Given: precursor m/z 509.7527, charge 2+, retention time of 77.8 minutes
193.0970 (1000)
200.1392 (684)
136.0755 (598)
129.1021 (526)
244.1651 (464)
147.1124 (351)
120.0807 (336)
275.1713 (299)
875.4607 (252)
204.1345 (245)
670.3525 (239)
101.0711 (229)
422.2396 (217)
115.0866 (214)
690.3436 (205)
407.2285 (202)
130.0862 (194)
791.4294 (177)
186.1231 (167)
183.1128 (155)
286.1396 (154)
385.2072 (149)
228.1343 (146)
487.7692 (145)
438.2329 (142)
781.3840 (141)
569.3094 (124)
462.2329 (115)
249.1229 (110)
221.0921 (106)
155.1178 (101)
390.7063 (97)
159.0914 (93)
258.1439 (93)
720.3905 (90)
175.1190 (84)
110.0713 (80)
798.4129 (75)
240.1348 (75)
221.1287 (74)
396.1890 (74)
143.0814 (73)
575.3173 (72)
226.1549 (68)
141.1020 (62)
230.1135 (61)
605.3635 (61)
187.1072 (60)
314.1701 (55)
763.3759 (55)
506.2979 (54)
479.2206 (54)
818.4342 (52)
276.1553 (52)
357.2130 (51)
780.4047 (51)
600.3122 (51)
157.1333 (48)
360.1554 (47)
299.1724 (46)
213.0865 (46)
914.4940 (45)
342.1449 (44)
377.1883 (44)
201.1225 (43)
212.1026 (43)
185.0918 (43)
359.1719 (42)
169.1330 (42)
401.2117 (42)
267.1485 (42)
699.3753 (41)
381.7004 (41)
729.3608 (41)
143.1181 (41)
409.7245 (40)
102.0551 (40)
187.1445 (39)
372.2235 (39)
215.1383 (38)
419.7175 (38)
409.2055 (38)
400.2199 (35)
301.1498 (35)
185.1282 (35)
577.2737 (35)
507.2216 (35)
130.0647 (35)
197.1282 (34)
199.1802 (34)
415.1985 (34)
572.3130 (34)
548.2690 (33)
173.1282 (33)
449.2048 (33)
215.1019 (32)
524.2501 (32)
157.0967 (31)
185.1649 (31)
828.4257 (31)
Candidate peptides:
1. GYQTFFAGK: 99%
Mods: none; Calculated mass: 1017.4920 Da; Error: -1.1 ppm; Explained intensity: 45%; Order not shown by the fragments: G1-Y2
Peak identities:
147.1124,y1
204.1345,y2
275.1713,y3
422.2396,y4
569.3094,y5
670.3525,y6
798.4129,y7
221.0921,b2
129.1021,y1-H2O
130.0862,y1-NH3
186.1231,y2-H2O
187.1072,y2-NH3
258.1439,y3-NH3
780.4047,y7-H2O
781.3840,y7-NH3
390.7063,y7-H2O²⁺
193.0970,a2
396.1890,int TFF
524.2501,int QTFF
101.0711,imm(Q)
120.0807,imm(F)
136.0755,imm(Y)

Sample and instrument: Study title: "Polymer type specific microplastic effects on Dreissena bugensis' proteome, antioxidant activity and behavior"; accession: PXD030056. Species: Dreissena rostriformis bugensis. Quagga mussels (Dreissena bugensis) were exposed for nine days to microplastic particles of polyamide, polyethylene terephthalate, polystyrene or polylactic acid, or to ground mussel shell as a natural particle control. Behaviour, antioxidant enzyme activity and the digestive gland proteome were compared between exposure groups. Proteins were subjected to digestion with trypsin. Acquired on Q Exactive HF-X.